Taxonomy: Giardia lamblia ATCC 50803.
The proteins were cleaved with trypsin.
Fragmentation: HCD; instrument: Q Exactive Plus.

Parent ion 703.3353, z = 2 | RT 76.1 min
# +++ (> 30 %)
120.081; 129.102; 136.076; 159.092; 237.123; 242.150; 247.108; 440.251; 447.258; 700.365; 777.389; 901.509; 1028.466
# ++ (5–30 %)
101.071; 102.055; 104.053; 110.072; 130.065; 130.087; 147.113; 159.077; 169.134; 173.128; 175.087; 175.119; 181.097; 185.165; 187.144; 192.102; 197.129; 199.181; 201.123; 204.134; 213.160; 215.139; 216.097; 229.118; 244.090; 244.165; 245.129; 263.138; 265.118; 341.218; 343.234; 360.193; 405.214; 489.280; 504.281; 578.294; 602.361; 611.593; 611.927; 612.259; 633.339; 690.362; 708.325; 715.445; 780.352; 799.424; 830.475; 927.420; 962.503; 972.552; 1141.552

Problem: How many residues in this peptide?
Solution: It has 12 residues.

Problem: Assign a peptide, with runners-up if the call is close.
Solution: YTLTFSDTGSWK - confident

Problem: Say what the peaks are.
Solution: imm. F (120.081), y1-H2O (129.102), y1-NH3 (130.087), imm. Y (136.076), y1 (147.113), imm. W (159.092), a2 (237.123), b2-H2O (247.108), b2 (265.118), b3-H2O (360.193), y5 (578.294), y7 (780.352), y8 (927.420), y9 (1028.466), y10 (1141.552)

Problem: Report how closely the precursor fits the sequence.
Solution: theoretical_mz=703.3353; error=-0.1 ppm.